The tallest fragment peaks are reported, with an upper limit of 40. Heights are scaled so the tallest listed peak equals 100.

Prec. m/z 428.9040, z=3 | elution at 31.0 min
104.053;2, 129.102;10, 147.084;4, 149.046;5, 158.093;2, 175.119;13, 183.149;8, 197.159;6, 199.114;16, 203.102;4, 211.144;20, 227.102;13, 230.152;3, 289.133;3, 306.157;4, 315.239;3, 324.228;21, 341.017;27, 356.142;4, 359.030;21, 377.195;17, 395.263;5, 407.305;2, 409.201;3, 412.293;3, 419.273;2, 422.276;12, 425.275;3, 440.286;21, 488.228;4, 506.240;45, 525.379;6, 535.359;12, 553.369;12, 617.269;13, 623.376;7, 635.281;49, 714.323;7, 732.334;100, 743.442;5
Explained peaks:
| m/z | ion |
|---|---|
| 175.119 | y1 |
| 306.157 | y2 |
| 377.195 | y3 |
| 506.240 | y4 |
| 635.281 | y5 |
| 732.334 | y6 |
| 230.152 | b2 |
| 440.286 | b4 |
| 553.369 | b5 |
| 158.093 | y1-NH3 |
| 289.133 | y2-NH3 |
| 488.228 | y4-H2O |
| 617.269 | y5-H2O |
| 714.323 | y6-H2O |
| 422.276 | b4-H2O |
| 535.359 | b5-H2O |
| 412.293 | a4 |
| 525.379 | a5 |
| 183.149 | PL-CO internal |
| 211.144 | PL internal |
| 227.102 | PE internal |
| 324.228 | PLL internal |
| 356.142 | PEE internal |
| 425.275 | TPLL internal |
| 104.053 | immonium M |
Ranking: {"KTPLLPEEAMR": "99%"}
Modifications: none; Formula: C56H97N15O17S; Precursor mass error: -0.5 ppm; Bond coverage: 8 of 10; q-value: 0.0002; Observed mass: 1283.690 Da; Residues whose order the peaks leave open: K1-T2, P3-L4

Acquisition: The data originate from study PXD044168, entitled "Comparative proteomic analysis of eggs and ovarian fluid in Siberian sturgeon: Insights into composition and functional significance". Sample organism: Acipenser baerii. Proteins were cut into peptides with trypsin. Note that the instrument was Orbitrap Exploris 480.